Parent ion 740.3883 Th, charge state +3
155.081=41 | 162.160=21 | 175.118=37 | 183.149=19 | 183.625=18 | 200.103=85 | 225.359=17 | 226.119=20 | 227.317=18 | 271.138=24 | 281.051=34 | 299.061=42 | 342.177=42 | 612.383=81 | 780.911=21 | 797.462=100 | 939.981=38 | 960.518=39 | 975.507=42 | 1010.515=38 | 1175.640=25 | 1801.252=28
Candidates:
#1 GAAAAFAVELDDKYGGAPVQIR (probable, 90%)
Mods: none | Calculated monoisotopic mass: 2218.1382 Da | Precursor mass error: +2.2 ppm | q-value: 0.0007 | Source protein: HP domain-containing protein (TRIADDRAFT_54421, B3RRZ6) | Protein positions: 474-495
Fragment matches:
  175.118 y1
  200.103 b3
  226.119 internal-GAP
  271.138 b4
  342.177 b5
  612.383 y5
  780.911 y14 2+
  797.462 y8
  960.518 y9
  1010.515 y19 2+

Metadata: Origin (species): Trichoplax sp. H2. Experimental condition: material: whole animals. Digested with trypsin. Acquisition: HCD on Q Exactive.